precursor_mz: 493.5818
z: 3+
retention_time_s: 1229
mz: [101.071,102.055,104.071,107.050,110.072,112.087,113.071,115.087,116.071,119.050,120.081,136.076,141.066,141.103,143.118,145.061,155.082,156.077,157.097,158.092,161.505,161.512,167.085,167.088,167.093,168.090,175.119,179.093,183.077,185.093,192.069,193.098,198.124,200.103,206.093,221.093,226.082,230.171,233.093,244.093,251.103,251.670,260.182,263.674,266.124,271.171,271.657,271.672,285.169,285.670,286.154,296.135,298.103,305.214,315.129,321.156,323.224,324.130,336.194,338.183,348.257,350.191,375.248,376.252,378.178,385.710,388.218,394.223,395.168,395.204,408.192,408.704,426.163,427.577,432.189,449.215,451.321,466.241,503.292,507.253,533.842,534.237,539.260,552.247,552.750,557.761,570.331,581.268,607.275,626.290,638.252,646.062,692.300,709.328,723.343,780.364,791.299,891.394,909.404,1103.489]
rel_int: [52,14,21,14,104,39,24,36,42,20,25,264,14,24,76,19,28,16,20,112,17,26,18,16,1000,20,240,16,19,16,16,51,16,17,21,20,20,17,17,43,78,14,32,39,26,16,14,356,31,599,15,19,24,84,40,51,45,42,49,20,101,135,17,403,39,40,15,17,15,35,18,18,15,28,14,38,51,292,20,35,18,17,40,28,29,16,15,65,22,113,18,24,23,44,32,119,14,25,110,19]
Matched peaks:
285.670: b2++
376.252: b1
466.241: y4
136.076: Imm-Y
175.119: y1
350.191: b3++
780.364: y7
158.092: y1-NH3
909.404: y8
110.072: Imm-H
348.257: a1
305.214: cleaved tag
581.268: y5
101.071: Imm-Q
193.098: int GY-CO
321.156: y2-NH3
709.328: y6
244.093: int QD
324.130: int H[Carbamidomethyl]E
315.129: int AQD
385.710: b4++
112.087: Imm-R-NH3
378.178: y3-NH3
449.215: y4-NH3
395.204: y3
507.253: b6++
552.750: y9++ M+1
552.247: y9++
891.394: y8-H2O
692.300: y6-NH3
338.183: y2
221.093: int GY
296.135: int H[Carbamidomethyl]E-CO
1103.489: y9
200.103: int AQ
570.331: b2
395.168: int H[Carbamidomethyl]EA
102.055: Imm-E
Plausible peptides: {"[TMTpro]-AH[Carbamidomethyl]EAQDAGYR": "90%"}
Modified residues: a TMTpro tag on the N-terminus and carbamidomethylation on H2
Share of listed intensity explained: 54%
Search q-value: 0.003

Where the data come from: Source organism: Homo sapiens. HEK293 cells treated, heat-challenged (IMPRINTS-CETSA), soluble proteins digested, TMT16-labelled, pooled and fractionated offline; fractions analysed by LC-MS/MS on a Q Exactive. The digestion used trypsin. How were the spectra acquired? On Q Exactive, using HCD.